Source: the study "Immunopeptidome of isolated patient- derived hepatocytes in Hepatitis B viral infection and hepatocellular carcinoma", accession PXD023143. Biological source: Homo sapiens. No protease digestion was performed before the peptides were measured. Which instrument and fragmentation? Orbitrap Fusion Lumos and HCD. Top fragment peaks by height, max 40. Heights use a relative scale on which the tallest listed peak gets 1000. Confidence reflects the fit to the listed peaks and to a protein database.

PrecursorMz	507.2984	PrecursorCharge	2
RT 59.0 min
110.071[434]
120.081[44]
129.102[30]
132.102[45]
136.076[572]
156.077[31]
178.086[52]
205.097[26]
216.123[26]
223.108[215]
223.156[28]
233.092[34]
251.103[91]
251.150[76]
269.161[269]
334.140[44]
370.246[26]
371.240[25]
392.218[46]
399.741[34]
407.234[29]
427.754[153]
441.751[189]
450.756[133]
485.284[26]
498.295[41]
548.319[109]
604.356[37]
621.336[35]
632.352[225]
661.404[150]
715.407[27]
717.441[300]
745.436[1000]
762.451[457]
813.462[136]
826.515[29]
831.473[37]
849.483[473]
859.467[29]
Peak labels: 132.102: y1 +L, 269.161: y2 +H, 715.407: y6, 485.284: b5, 632.352: b6 +F, 745.436: b7 +L, 441.751: b8++ +H, 251.150: y2-H2O, 604.356: a6, 717.441: a7, 498.295: prec-H2O++, 110.071: Imm-H, 120.081: Imm-F
Assignment: AARSVFLHL [very strong, 99%]
Modified residues: none
Formula: C47H76N14O11
Precursor error: +0.4 ppm
Intensity explained: 47%
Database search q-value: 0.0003
Measured neutral mass: 1012.582 Da
Residues whose order the peaks leave open: A1-R3, S4-V5
Probably co-isolated: YSTIRPYL (2+), giving 251.103: b2, 392.218: y3, 548.319: y4, 621.336: b5, 661.404: y5, 762.451: y6, 849.483: y7